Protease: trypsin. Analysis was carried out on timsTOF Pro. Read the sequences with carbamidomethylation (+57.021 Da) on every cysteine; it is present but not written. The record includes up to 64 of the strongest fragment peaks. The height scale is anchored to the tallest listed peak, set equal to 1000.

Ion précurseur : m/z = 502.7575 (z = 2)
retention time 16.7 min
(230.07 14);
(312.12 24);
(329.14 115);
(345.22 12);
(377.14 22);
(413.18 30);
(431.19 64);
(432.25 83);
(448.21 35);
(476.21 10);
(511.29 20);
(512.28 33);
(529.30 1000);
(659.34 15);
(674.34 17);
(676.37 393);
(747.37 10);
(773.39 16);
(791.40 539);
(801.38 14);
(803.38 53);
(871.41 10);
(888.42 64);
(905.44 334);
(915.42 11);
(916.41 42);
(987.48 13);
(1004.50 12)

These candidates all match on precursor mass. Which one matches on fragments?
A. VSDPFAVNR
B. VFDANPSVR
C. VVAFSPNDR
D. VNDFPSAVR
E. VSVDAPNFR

Answer: D

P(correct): 0.99
Interpreted peaks: 345.22 is y3, 432.25 is y4, 529.30 is y5, 676.37 is y6, 791.40 is y7, 905.44 is y8, 329.14 is b3, 476.21 is b4, 511.29 is y5-H2O, 512.28 is y5-NH3, 659.34 is y6-NH3, 773.39 is y7-H2O, 888.42 is y8-NH3, 312.12 is b3-NH3, 448.21 is a4, 377.14 is internal-NDF